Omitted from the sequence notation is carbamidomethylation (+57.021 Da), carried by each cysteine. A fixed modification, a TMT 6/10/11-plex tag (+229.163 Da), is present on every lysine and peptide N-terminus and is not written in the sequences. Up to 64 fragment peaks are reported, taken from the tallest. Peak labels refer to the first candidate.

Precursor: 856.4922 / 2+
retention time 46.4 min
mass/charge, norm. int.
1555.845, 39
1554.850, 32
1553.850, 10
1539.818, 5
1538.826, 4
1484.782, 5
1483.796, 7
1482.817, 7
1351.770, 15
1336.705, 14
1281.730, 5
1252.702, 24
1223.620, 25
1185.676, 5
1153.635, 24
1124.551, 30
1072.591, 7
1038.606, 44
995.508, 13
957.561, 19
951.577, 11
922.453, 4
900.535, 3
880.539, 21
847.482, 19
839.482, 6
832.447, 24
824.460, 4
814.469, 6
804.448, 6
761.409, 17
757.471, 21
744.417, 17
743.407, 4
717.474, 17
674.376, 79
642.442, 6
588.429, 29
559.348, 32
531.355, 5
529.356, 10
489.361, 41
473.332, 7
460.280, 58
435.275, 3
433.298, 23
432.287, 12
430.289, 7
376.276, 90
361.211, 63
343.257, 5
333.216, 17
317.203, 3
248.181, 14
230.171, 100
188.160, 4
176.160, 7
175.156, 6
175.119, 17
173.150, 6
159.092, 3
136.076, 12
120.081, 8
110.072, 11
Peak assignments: immonium Y (136.076), cleaved tag (230.171), a1 (333.216), b1 (361.211), y1 (376.276), a2 (432.287), b2 (460.280), y2 (489.361), a3 (531.355), b3 (559.348), y3 (588.429), b4 (674.376), y4 (717.474), b5 (761.409), a6 (804.448), b6 (832.447), prec-H2O 2+ (847.482), y5 (880.539), y6 (951.577), b7 (995.508), y7 (1038.606), b8 (1124.551), y8 (1153.635), b9 (1223.620), y9 (1252.702), b10 (1336.705), y10 (1351.770)
Top candidate: MVVDSAYEVIK
Probability correct: 99%
Theoretical neutral mass: 1710.9632 Da | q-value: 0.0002 | Order not fixed by the main ion series: none

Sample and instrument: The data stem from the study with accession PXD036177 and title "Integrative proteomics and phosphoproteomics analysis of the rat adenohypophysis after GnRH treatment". Taxon: Rattus norvegicus. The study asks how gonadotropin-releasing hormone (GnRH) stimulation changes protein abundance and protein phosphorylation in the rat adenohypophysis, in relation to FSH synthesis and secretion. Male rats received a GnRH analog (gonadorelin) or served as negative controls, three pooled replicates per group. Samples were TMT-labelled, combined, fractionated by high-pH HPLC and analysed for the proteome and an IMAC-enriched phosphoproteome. Conditions of this sample: material: adenohypophysis; multiplexed conditions: negative control and GnRH (gonadorelin) treated. Cleavage enzyme: trypsin. Peptides were fragmented with HCD and the spectra were recorded on Q Exactive HF.